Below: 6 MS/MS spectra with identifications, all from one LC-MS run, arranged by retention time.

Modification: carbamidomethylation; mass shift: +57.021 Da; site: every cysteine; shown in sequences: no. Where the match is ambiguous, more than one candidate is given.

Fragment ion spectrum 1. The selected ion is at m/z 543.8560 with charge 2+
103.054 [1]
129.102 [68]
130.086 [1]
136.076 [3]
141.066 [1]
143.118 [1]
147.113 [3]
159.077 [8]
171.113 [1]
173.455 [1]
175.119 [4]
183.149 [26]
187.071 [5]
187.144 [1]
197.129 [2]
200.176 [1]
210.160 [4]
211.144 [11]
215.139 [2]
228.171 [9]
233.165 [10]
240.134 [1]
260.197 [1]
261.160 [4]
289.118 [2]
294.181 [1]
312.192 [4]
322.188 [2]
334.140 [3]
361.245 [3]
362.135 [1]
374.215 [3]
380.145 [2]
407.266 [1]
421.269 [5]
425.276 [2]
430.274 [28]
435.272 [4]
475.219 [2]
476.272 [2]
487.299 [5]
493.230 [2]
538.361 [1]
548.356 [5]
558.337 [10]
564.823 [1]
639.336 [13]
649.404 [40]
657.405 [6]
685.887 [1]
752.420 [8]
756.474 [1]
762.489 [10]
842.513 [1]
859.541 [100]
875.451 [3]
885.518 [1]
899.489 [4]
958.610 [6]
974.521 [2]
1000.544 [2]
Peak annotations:
y1 +R	175.119
y2 +F	322.188
y3 +L	435.272
y4 +I	548.356
y5 +T	649.404
y6 +I	762.489
y7 +P	859.541
y7 2+	430.274
y8 +V	958.610
b2 +KV	228.171
y7-NH3	842.513
y7-H2O 2+	421.269
b2-H2O	210.160
b2-NH3	211.144
a2	200.176
IT-CO internal	187.144
VP internal	197.129
IT internal	215.139
LF-CO internal	233.165
LF internal	261.160
PIT-H2O internal	294.181
PIT internal	312.192
PITI internal	425.276
PITIL internal	538.361
Proposed peptides:
1. KVPITILFR, probability 99%
Mass error: +1.2 ppm | Explained intensity: 56% | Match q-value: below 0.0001 | Organism: Sulfurospirillum multivorans

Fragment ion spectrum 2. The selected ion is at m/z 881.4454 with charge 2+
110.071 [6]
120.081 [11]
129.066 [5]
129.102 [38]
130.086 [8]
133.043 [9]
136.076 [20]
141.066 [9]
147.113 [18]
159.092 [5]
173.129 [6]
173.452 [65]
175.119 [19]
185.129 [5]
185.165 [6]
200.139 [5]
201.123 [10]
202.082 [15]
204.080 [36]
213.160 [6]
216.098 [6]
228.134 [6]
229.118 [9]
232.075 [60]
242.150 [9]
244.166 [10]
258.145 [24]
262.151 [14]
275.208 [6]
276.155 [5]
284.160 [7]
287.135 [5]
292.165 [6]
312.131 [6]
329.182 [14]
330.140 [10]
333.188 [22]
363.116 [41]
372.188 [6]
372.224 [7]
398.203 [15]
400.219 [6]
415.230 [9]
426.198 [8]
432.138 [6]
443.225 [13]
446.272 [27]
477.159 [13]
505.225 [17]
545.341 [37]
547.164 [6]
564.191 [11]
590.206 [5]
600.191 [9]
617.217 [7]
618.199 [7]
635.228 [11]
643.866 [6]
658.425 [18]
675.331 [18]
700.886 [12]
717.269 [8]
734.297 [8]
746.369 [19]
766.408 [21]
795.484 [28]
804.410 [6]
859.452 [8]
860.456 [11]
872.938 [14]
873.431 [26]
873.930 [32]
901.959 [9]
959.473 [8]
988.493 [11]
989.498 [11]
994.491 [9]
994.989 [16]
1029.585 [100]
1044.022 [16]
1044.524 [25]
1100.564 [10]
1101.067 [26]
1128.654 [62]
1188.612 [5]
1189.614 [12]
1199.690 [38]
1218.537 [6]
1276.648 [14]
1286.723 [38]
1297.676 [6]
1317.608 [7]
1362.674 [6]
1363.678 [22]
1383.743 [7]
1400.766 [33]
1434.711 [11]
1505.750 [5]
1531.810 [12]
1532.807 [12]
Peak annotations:
y1 +K	147.113
y2 +E	276.155
y5 +GGD	505.225
y7 +GL	675.331
y8 +A	746.369
y9 +I	859.452
y10 +E	988.493
y12 +SL	1188.612
y14 +SS	1362.674
b3 +SGI	258.145
b4 +A	329.182
b5 +A	400.219
y1-H2O	129.102
y1-NH3	130.086
a5	372.224
parent-NH3 2+	872.938
y10 13C	989.498
Proposed peptides:
1. SGIAASSSLEIAGLGGDEK, probability 90%
Mass error: -1.7 ppm | Explained intensity: 15% | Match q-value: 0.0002 | Organism: Sulfurospirillum multivorans

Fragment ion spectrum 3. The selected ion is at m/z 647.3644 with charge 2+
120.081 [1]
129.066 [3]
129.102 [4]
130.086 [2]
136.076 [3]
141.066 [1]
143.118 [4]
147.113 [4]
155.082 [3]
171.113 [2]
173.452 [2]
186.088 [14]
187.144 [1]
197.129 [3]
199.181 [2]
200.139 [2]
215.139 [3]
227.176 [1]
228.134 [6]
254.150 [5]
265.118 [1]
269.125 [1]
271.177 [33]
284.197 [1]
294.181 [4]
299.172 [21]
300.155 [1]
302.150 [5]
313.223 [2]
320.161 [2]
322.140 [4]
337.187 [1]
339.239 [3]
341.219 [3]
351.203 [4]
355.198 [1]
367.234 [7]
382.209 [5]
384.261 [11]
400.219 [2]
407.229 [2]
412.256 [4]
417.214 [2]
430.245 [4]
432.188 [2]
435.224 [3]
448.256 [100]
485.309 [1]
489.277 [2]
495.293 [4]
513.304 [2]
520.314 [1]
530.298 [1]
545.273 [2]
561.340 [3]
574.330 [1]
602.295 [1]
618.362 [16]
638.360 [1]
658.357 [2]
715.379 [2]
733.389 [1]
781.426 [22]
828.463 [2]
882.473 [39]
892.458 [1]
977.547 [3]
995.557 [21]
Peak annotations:
y1 +K	147.113
y2 +F	294.181
y3 +G	351.203
y4 +P	448.256
y5 +I	561.340
y6 +G	618.362
y7 +Y	781.426
y8 +T	882.473
y9 +L	995.557
b2 +AG	129.066
b3 +G	186.088
b4 +L	299.172
b5 +L	412.256
b6 +T	513.304
b8 +YG	733.389
y1-H2O	129.102
y1-NH3	130.086
y4-H2O	430.245
y9-H2O	977.547
y9-H2O 2+	489.277
y11-H2O 2+	574.330
b6-H2O	495.293
b7-H2O	658.357
b8-H2O	715.379
b9-H2O	828.463
a4	271.177
a5	384.261
a6	485.309
parent-H2O 2+	638.360
GL-CO internal	143.118
PG internal	155.082
GL internal	171.113
LT-CO internal	187.144
LT-H2O internal	197.129
LL-CO internal	199.181
LT internal	215.139
LL internal	227.176
GGL internal	228.134
TY internal	265.118
GLL internal	284.197
PGF internal	302.150
TYG internal	322.140
GGLL internal	341.219
LTYG internal	435.224
imm. F	120.081
imm. Y	136.076
Proposed peptides:
1. AGGLLTYGIPGFK, probability 99%
Mass error: +1.1 ppm | Explained intensity: 89% | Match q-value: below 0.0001

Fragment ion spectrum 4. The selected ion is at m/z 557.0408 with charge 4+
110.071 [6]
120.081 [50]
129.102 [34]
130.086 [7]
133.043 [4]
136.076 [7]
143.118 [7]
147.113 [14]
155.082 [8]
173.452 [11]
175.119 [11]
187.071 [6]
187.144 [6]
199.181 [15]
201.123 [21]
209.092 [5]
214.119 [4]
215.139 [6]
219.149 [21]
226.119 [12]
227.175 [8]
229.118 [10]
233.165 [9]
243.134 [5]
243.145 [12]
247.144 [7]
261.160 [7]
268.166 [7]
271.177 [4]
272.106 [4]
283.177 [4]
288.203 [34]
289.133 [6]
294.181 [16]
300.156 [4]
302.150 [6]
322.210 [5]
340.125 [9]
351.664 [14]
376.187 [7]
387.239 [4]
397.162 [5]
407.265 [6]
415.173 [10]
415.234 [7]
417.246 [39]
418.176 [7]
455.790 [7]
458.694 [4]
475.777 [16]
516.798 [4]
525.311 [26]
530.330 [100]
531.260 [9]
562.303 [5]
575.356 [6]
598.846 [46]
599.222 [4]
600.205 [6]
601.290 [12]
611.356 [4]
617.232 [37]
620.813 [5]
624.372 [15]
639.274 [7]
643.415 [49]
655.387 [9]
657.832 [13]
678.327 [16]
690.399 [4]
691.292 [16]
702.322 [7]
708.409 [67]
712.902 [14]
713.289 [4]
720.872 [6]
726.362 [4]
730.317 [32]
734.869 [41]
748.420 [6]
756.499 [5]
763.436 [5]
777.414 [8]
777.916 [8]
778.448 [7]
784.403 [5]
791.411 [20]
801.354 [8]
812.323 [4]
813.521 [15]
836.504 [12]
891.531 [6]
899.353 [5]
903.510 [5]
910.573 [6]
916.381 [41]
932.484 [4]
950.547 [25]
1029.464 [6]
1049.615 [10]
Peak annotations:
y1 +K	147.113
y2 +F	294.181
y3 +I	407.265
y5 +GF	611.356
y6 +P	708.409
y7 +K	836.504
y8 +N	950.547
y8 2+	475.777
y9 +V	1049.615
y9 2+	525.311
y10 2+ +F	598.846
y11 2+ +L	655.387
y12 2+ +D	712.902
y13 2+ +A	748.420
b3 +NYH	415.173
b5 +SD	617.232
b6 +I	730.317
b7 +A	801.354
b8 +D	916.381
b8 2+	458.694
b9 +L	1029.464
y1-H2O	129.102
y1-NH3	130.086
y9-NH3 2+	516.798
b3-H2O	397.162
b5-H2O	599.222
b5-NH3	600.205
b6-NH3	713.289
b8-NH3	899.353
a6	702.322
KPG internal	283.177
DIA internal	300.156
PGF internal	302.150
HSD internal	340.125
DLF internal	376.187
PGFI internal	415.234
PGFIF internal	562.303
imm. H	110.071
imm. F	120.081
imm. Y	136.076
Proposed peptides:
1. NYHSDIADLFVNKPGFIFK, probability 99%
Mass error: +1.1 ppm | Explained intensity: 45% | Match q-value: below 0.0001 | Organism: Sulfurospirillum multivorans
Probably co-isolated: CKEICPGKIDIPGLILEIR (4+), giving y1 175.119, y2 288.203, b2 289.133, y3 417.246, b3 418.176, y4 530.330, b4 531.260, y5 643.415, b5 691.292, y6 756.499, y7 813.521, y8 910.573

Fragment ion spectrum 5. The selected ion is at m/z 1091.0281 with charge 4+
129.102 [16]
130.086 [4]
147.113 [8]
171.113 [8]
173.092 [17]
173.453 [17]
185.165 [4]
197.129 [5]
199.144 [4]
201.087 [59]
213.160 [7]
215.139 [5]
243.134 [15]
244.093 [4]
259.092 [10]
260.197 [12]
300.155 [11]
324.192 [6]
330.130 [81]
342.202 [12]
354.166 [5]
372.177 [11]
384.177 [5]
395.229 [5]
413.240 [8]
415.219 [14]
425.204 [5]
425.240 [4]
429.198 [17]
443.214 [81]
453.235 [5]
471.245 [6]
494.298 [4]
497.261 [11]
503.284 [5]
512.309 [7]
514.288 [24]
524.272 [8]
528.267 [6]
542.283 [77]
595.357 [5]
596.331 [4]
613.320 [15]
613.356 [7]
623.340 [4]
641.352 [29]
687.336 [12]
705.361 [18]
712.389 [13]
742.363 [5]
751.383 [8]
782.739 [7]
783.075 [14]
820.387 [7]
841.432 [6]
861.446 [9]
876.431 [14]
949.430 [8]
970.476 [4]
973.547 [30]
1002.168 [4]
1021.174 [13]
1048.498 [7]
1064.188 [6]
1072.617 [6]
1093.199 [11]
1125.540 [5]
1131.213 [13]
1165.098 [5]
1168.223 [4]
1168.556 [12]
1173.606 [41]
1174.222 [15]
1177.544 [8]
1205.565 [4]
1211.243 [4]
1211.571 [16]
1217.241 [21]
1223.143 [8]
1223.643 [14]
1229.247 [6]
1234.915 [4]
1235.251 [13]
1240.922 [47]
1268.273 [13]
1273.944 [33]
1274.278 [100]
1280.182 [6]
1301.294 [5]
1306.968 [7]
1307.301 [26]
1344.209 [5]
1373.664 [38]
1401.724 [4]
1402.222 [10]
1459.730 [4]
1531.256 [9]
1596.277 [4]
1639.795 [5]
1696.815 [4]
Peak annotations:
y1 +K	147.113
y2 +L	260.197
y4 +NE	503.284
y6 +AM	705.361
y7 +D	820.387
y8 +E	949.430
y9 +V	1048.498
y10 +E	1177.544
y12 +PV	1373.664
y12 2+	687.336
y13 2+ +K	751.383
y15 2+ +SY	876.431
y20 2+	1173.606
y20 3+	782.739
y21 2+ +V	1223.143
y23 2+ +EI	1344.209
y24 2+ +D	1401.724
y26 3+ +SD	1002.168
y27 2+ +G	1531.256
y27 3+	1021.174
y28 3+ +E	1064.188
y29 3+ +S	1093.199
y30 3+ +N	1131.213
y31 3+ +E	1174.222
y32 3+ +E	1217.241
y33 3+ +A	1240.922
y34 3+ +V	1273.944
y35 3+ +V	1306.968
b2 +AE	201.087
b3 +E	330.130
b4 +L	443.214
b5 +V	542.283
b6 +V	641.352
b7 +A	712.389
b8 +E	841.432
b9 +E	970.476
y1-H2O	129.102
y1-NH3	130.086
y20-NH3 2+	1165.098
b4-H2O	425.204
b5-H2O	524.272
b6-H2O	623.340
a2	173.092
a4	415.219
a5	514.288
a6	613.356
VA internal	171.113
LV-CO internal	185.165
VP internal	197.129
VV internal	199.144
LV internal	213.160
EL-CO internal	215.139
EL internal	243.134
EN internal	244.093
EE internal	259.092
VAE internal	300.155
ELV-H2O internal	324.192
ELV internal	342.202
EEL-H2O internal	354.166
EEL internal	372.177
PVEV internal	425.240
VAEE internal	429.198
EELV internal	471.245
PIRLD internal	595.357
y20 3+ 13C	783.075
y21 2+ 13C	1223.643
y34 3+ 13C	1274.278
y35 3+ 13C	1307.301
y24 2+ 13C	1402.222
Proposed peptides:
1. AEELVVAEENSEGSDDEIVPIRLDSYKPVEVEDAMNELK, probability 99%
Mass error: +0.9 ppm | Explained intensity: 82% | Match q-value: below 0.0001 | Organism: Sulfurospirillum multivorans

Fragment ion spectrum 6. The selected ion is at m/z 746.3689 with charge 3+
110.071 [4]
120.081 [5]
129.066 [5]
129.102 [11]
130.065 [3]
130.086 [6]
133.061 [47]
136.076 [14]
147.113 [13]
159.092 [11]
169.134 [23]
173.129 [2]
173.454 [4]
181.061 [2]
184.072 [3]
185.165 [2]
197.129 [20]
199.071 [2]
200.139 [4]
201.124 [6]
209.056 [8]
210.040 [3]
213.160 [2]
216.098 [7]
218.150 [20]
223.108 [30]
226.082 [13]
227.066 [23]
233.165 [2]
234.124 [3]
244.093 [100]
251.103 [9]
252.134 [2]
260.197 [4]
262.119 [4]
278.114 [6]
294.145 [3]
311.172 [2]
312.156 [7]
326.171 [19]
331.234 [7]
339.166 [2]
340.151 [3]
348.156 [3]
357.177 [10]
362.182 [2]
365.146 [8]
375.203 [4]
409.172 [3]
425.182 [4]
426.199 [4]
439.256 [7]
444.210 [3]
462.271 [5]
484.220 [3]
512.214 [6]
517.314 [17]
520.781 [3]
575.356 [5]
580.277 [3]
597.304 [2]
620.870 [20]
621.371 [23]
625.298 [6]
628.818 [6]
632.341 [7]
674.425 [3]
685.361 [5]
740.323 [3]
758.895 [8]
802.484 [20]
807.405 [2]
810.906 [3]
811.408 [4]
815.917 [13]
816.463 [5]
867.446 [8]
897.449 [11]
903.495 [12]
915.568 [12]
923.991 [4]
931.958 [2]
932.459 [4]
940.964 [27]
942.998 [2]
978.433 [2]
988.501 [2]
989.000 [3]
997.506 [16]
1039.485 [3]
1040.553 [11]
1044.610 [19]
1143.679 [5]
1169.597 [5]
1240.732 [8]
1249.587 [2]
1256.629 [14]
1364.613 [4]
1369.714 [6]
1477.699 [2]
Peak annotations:
y1 +K	147.113
y2 +A	218.150
y3 +L	331.234
y4 +W	517.314
y5 +D	632.341
y7 +AI	816.463
y8 +S	903.495
y9 +H	1040.553
y9 2+	520.781
y10 +E	1169.597
y11 +S	1256.629
y11 2+	628.818
y12 +L	1369.714
y12 2+	685.361
y13 2+ +F	758.895
y14 2+ +N	815.917
y15 2+ +Y	897.449
y16 2+ +S	940.964
y17 2+ +L	997.506
b2 +DQ	244.093
b3 +L	357.177
b4 +S	444.210
y1-H2O	129.102
y1-NH3	130.086
y2-H2O	200.139
y2-NH3	201.124
y14-NH3 2+	807.405
y16-H2O 2+	931.958
y16-NH3 2+	932.459
y17-H2O 2+	988.501
y17-NH3 2+	989.000
b2-H2O	226.082
b2-NH3	227.066
b3-H2O	339.166
b3-NH3	340.151
b4-H2O	426.199
a2	216.098
SY-CO internal	223.108
NF-CO internal	234.124
SY internal	251.103
NF internal	262.119
YN internal	278.114
SYN internal	365.146
NFL internal	375.203
YNF internal	425.182
SYNF internal	512.214
imm. H	110.071
imm. F	120.081
imm. Y	136.076
imm. W	159.092
Proposed peptides:
1. DQLSYNFLSEHSAIDWLAK, probability 99%
Mass error: +2.2 ppm | Explained intensity: 60% | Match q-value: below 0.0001 | Organism: Sulfurospirillum multivorans

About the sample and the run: Species listed for the study: Sulfurospirillum multivorans and Sulfurospirillum cavolei NBRC 109482. The sample: material: cells; extract: crude extract, short SDS gel cleanup. Peptides were generated by digestion with trypsin. Instrument = Orbitrap Fusion; fragmentation = HCD.